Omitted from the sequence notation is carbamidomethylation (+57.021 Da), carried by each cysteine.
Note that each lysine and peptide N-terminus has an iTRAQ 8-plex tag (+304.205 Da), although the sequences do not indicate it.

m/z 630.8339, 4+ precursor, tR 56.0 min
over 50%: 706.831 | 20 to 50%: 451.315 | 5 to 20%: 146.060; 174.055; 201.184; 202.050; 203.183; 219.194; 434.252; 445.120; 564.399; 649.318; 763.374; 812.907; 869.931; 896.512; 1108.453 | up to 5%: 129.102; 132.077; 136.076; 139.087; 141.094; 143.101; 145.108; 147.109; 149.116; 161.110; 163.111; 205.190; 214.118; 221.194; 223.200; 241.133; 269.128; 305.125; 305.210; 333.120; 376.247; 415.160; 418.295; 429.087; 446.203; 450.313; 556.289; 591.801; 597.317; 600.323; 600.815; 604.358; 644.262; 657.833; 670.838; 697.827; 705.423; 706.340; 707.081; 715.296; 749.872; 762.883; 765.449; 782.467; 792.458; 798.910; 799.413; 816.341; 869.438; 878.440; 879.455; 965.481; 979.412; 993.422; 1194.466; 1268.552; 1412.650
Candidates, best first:
* EYTAGREADDIVNW(+31.99)LK (highly likely)
Error: -2.1 ppm
Intensity explained: 62%
Cleavages seen: 11 of 15
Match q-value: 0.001
From protein: Protein disulfide-isomerase (P4hb, P04785)
Residues: 117-132
Neutral mass: 2519.306 Da
Residues the ladder does not order: T3-E7
Peaks accounted for:
m/z 706.83: b10^2
m/z 451.32: y1
m/z 763.37: b11^2
m/z 564.40: y2
m/z 649.32: b9^2
m/z 434.25: b1
m/z 869.93: b13^2
m/z 812.91: b12^2
m/z 896.51: y4
m/z 333.12: NW(+31.99) internal
m/z 305.21: intact tag
m/z 697.83: b10-H2O^2
m/z 782.47: y3
m/z 597.32: b2
m/z 214.12: VN internal
m/z 136.08: imm(Y)
m/z 965.48: b6-NH3
m/z 556.29: b7^2
m/z 591.80: b8^2
m/z 446.20: NW(+31.99)L internal
m/z 765.45: y3-NH3
m/z 305.13: NW(+31.99)-CO internal
m/z 1412.65: b10

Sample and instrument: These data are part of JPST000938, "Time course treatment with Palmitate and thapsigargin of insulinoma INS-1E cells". The analysed material came from Rattus rattus. The sample: material: INS-1E insulinoma cells; strain: INS-1E. The enzyme used for digestion was trypsin. The peptide ions were fragmented by HCD; the mass spectrometer was LTQ Orbitrap Velos.